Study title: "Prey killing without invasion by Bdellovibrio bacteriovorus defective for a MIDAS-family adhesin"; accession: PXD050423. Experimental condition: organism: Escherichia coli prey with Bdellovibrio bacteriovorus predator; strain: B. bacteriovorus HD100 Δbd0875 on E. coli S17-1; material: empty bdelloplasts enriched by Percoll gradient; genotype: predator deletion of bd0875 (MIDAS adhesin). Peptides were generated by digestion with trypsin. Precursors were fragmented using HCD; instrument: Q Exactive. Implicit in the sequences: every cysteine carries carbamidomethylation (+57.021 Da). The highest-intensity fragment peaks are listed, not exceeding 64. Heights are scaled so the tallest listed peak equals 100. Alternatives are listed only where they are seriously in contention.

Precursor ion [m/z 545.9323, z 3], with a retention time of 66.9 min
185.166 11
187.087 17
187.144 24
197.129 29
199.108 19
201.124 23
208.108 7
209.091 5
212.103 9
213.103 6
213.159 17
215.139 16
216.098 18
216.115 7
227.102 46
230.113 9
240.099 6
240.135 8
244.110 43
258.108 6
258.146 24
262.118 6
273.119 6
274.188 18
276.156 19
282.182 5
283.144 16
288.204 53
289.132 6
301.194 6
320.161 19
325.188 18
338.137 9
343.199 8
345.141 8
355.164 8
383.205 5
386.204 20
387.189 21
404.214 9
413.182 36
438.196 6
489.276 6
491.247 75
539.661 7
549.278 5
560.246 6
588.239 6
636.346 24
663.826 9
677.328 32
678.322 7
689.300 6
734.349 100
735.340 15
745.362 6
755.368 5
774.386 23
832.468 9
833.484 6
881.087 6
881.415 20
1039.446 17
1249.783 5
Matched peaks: 276.156 (y2 +EK), 404.214 (y3 +Q), 491.247 (y4 +S), 677.328 (y5 +W), 734.349 (y6 +G), 881.415 (y7 +F), 215.139 (b2 +LT), 343.199 (b3 +Q), 755.368 (b6 +PEW), 258.146 (y2-H2O), 386.204 (y3-H2O), 387.189 (y3-NH3), 197.129 (b2-H2O), 325.188 (b3-H2O), 187.144 (a2), 199.108 (int PE-CO), 209.091 (int PE-H2O), 212.103 (int TQ-H2O), 216.098 (int SQ), 216.115 (int GW-CO), 227.102 (int PE), 230.113 (int TQ), 240.099 (int QE-H2O), 244.110 (int GW), 258.108 (int QE), 345.141 (int SQE), 355.164 (int QPE), 413.182 (int PEW)
Plausible peptides:
1. LTQPEWFGWSQEK, high
Chemical formula: C77H106N18O22; Error: +1.3 ppm; Explained intensity: 61%; Bonds covered: 8 of 12; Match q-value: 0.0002; Residues the ladder does not order: L1-T2, P4-W6, E12-K13